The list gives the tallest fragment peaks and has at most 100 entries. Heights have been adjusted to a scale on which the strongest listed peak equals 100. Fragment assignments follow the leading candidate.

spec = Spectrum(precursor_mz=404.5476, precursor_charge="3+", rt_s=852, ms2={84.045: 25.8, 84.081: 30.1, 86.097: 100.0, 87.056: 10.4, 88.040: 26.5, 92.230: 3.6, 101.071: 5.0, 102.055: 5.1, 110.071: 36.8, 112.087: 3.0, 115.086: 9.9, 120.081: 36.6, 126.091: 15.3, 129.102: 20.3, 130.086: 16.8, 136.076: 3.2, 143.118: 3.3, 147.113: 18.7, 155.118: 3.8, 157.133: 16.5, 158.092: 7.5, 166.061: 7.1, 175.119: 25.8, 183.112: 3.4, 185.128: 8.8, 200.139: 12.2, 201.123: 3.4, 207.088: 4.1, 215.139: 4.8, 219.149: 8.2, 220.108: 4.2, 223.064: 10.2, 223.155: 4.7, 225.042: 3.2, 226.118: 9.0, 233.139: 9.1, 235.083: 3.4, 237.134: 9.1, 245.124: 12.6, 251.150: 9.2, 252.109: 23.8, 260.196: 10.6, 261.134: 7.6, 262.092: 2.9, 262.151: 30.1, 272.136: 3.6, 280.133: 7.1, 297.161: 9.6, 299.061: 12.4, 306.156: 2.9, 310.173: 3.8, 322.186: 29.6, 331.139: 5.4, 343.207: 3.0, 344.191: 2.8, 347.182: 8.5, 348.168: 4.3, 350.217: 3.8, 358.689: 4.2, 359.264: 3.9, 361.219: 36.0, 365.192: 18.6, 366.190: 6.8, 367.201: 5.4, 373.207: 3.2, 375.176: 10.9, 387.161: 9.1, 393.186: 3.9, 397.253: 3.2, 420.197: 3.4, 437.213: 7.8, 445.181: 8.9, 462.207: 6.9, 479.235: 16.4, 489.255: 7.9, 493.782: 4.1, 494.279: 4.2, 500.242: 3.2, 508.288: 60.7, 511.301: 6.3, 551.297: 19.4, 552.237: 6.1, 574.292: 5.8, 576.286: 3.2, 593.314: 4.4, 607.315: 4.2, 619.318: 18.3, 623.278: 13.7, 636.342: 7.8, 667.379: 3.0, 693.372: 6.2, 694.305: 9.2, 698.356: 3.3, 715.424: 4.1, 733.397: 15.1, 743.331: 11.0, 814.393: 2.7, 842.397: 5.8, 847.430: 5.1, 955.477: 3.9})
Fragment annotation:
ion	m/z
y1 +R	175.119
y2 +S	262.151
y3 +V	361.219
y4 +F	508.288
y5 +Q	636.342
y6 +P	733.397
y6(2+)	367.201
y7 +N	847.430
b3 +NIH	365.192
b4 +N	479.235
b5 +P	576.286
y1-NH3	158.092
y2-NH3	245.124
y3-H2O	343.207
y3-NH3	344.191
y5-NH3	619.318
y6-NH3(2+)	358.689
b3-H2O	347.182
b3-NH3	348.168
b4-NH3	462.207
b5-NH3(2+)	280.133
a1	87.056
a2	200.139
internal-IH-CO	223.155
internal-PQ	226.118
internal-IH	251.150
internal-HN	252.109
immonium Q-NH3	84.045
immonium L/I	86.097
immonium Q	101.071
immonium H	110.071
immonium R-NH3	112.087
immonium F	120.081
Peptide matches:
- NIHNPQFVSR | very likely
Mods: none | Calculated monoisotopic mass: 1210.6207 Da | Share of listed intensity explained: 52% | Backbone bonds with an ion: 7 of 9 | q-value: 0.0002 | Organism: Drosophila melanogaster

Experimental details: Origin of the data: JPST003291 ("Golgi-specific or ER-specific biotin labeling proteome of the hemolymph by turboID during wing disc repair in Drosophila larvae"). Source species: Drosophila melanogaster. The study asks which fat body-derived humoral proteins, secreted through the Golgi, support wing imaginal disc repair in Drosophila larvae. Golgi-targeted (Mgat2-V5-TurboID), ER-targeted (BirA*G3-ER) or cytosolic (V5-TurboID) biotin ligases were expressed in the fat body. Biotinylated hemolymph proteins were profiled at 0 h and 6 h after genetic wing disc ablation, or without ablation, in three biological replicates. Sample details: material: larval hemolymph; genotype: fat body Mgat2-V5-TurboID (Golgi-targeted); treatment: wing disc ablation. The proteins underwent trypsin digestion. Acquired on Q Exactive with HCD.